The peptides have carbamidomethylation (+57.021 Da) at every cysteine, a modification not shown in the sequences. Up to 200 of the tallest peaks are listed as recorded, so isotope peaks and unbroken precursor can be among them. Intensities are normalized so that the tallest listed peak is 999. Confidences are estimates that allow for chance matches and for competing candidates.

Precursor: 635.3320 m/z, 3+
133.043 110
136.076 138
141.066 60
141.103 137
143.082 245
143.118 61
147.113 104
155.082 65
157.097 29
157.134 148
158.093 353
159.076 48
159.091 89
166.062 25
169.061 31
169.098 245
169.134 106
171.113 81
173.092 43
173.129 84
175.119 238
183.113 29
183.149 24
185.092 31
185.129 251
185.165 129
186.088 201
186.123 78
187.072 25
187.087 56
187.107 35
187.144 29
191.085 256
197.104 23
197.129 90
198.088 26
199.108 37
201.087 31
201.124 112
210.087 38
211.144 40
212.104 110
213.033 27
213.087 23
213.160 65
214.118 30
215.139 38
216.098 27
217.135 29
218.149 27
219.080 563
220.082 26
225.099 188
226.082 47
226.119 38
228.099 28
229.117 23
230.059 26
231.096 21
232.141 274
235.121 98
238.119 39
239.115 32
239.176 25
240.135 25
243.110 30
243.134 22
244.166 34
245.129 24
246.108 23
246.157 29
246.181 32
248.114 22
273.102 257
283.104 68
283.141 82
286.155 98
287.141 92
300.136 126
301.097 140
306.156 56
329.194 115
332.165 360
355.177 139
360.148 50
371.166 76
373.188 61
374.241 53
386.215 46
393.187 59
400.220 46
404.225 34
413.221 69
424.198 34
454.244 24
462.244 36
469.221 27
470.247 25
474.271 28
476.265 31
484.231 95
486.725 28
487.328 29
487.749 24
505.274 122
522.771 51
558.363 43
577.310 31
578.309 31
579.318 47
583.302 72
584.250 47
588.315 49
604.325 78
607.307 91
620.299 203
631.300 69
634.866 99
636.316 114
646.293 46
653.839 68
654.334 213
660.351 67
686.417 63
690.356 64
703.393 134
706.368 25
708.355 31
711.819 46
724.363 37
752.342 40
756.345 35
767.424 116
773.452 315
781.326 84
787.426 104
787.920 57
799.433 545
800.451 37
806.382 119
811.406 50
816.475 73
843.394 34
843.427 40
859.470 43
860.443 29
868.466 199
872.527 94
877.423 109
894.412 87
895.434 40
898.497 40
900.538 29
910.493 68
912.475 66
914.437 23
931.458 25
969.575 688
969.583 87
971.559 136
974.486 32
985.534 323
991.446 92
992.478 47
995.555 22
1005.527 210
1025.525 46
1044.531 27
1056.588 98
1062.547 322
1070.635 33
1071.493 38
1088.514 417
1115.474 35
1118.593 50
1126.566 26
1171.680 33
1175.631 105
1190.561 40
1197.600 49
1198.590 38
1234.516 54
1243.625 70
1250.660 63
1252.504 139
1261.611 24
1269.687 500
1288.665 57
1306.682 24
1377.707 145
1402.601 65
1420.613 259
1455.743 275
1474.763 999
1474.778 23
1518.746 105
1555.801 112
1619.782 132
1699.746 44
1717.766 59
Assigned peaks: 175.119 is y1+, 246.157 is y2+, 404.225 is y4+, 505.274 is y5+, 620.299 is y6+, 806.382 is y7+, 877.423 is y8+, 1088.514 is y10+, 604.325 is b6+, 703.393 is b7+, 816.475 is b8+, 158.093 is y1-NH3+, 386.215 is y4-H2O+, 1071.493 is y10-NH3+, 248.114 is b2-H2O+, 159.091 is immonium W
Call: QHGAPLVLPNAWDTASAR - very strong, 99%
Mods: none; Elemental formula: C84H130N26O25; Monoisotopic mass: 1902.9700 Da; Precursor error: +2.2 ppm; Cleavages seen: 10 of 17; Neutral mass: 1902.974 Da

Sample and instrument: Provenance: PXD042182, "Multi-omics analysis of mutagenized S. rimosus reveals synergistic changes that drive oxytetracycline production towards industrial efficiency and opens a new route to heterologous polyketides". Organism: Streptomyces rimosus subsp. rimosus. Recorded for this sample: material: cells. The digest was prepared with trypsin. Which instrument? Q Exactive HF. The software merged each recognised isotope cluster into one peak at charge 1.